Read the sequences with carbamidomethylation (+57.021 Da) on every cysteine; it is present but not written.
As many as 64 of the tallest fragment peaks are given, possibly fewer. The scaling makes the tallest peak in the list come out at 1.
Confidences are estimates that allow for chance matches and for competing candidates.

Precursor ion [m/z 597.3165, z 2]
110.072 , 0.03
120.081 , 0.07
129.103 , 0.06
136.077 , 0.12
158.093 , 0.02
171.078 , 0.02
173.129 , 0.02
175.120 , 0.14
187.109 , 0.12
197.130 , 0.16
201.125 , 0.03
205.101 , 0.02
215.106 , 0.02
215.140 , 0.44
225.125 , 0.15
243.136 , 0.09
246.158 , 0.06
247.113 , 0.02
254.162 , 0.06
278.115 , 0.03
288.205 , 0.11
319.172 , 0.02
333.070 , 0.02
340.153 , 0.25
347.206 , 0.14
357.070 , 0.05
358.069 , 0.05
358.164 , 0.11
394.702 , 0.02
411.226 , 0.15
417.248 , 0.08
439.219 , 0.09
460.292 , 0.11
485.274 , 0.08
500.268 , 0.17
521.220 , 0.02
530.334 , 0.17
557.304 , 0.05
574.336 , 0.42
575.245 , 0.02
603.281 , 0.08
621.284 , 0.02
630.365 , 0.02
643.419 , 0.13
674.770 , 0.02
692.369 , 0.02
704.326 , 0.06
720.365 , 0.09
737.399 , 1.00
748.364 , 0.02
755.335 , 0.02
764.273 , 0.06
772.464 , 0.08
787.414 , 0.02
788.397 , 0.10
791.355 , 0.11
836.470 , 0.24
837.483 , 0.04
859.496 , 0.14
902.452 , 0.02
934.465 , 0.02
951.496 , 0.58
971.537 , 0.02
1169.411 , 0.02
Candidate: Q(deam)LDVYNLTAR
ID confidence: 99%
Chemical formula: C52H84N14O18; Error: +8.1 ppm; Share of listed intensity explained: 63%; Bond coverage: 8 of 9; Protein: Kinesin-like protein KIF3A (KIF3A, Q9Y496); Stretches of unproven order: Q1-L2
Peaks accounted for:
110.072 , 0.03 <?>
120.081 , 0.07 <?>
129.103 , 0.06 <?>
136.077 , 0.12 <imm. Y>
158.093 , 0.02 <y1-17>
171.078 , 0.02 <?>
173.129 , 0.02 <?>
175.120 , 0.14 <y1>
187.109 , 0.12 <internal-DV-28>
197.130 , 0.16 <?>
201.125 , 0.03 <?>
205.101 , 0.02 <?>
215.106 , 0.02 <internal-DV>
215.140 , 0.44 <a2>
225.125 , 0.15 <b2-18>
243.136 , 0.09 <b2>
246.158 , 0.06 <y2>
247.113 , 0.02 <?>
254.162 , 0.06 <?>
278.115 , 0.03 <internal-YN>
288.205 , 0.11 <?>
319.172 , 0.02 <?>
333.070 , 0.02 <?>
340.153 , 0.25 <b3-18>
347.206 , 0.14 <y3>
357.070 , 0.05 <?>
358.069 , 0.05 <?>
358.164 , 0.11 <b3>
394.702 , 0.02 <?>
411.226 , 0.15 <?>
417.248 , 0.08 <?>
439.219 , 0.09 <b4-18>
460.292 , 0.11 <y4>
485.274 , 0.08 <?>
500.268 , 0.17 <?>
521.220 , 0.02 <?>
530.334 , 0.17 <?>
557.304 , 0.05 <y5-17>
574.336 , 0.42 <y5>
575.245 , 0.02 <?>
603.281 , 0.08 <?>
621.284 , 0.02 <?>
630.365 , 0.02 <?>
643.419 , 0.13 <?>
674.770 , 0.02 <?>
692.369 , 0.02 <?>
704.326 , 0.06 <?>
720.365 , 0.09 <?>
737.399 , 1.00 <y6>
748.364 , 0.02 <?>
755.335 , 0.02 <?>
764.273 , 0.06 <?>
772.464 , 0.08 <?>
787.414 , 0.02 <?>
788.397 , 0.10 <?>
791.355 , 0.11 <?>
836.470 , 0.24 <y7>
837.483 , 0.04 <?>
859.496 , 0.14 <?>
902.452 , 0.02 <?>
934.465 , 0.02 <y8-17>
951.496 , 0.58 <y8>
971.537 , 0.02 <?>
1169.411 , 0.02 <?>

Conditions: The specimen is from Homo sapiens. Digest: trypsin. Precursor fragmentation: HCD.